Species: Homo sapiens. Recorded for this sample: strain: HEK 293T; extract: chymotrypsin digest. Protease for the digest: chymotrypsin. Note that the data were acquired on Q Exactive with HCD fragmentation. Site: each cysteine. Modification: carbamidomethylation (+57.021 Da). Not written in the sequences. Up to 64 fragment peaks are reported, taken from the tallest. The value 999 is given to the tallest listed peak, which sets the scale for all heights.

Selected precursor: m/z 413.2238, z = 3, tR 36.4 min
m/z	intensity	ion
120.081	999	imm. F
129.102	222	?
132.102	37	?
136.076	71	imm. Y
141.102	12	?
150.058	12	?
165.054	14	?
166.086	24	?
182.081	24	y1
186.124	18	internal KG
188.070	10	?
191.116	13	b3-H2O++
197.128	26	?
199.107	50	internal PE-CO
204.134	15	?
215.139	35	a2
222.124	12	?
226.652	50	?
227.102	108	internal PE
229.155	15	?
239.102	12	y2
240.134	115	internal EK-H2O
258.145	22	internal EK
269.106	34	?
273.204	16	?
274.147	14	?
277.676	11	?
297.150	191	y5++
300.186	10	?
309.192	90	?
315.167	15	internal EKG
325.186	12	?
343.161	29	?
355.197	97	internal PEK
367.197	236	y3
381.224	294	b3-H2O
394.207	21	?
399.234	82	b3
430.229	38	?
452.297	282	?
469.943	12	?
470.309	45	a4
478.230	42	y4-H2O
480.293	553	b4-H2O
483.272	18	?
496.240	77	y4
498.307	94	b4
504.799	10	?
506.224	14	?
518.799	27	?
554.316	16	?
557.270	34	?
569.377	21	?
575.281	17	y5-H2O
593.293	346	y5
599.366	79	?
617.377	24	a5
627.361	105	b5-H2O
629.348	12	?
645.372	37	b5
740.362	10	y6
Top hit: EIRVFPEKGY
Probability correct: 99%
Bonds covered: 7 of 9; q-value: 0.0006; Protein's organism: Homo sapiens; Neutral mass: 1236.650 Da; Termini: one end was not made by the enzyme; Residues whose order the peaks leave open: E1-R3